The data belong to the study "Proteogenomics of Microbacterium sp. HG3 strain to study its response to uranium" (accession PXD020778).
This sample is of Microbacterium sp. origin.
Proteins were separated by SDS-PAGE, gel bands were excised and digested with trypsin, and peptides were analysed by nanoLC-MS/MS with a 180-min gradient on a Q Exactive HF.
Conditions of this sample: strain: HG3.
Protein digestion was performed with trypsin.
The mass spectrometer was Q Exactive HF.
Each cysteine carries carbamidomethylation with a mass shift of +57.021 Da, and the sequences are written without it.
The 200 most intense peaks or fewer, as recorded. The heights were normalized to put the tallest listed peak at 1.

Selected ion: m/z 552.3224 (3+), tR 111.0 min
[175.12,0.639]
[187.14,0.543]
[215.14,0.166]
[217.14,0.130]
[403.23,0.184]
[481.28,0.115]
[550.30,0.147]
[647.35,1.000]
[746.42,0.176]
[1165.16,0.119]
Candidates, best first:
- TLTPGLNVLVPFIDR	90%
Calculated mass: 1653.9454 Da | Precursor mass error: -0.0 ppm | Explained intensity: 92% | Bond coverage: 6 of 14 | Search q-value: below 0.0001 | Neutral mass: 1653.945 Da | Residues whose order the peaks leave open: T1-L2, T3-L9, I13-D14
Peak annotations:
175.12 y1
187.14 a2
215.14 b2
403.23 y3
481.28 internal PGLNV
550.30 y4
647.35 y5
746.42 y6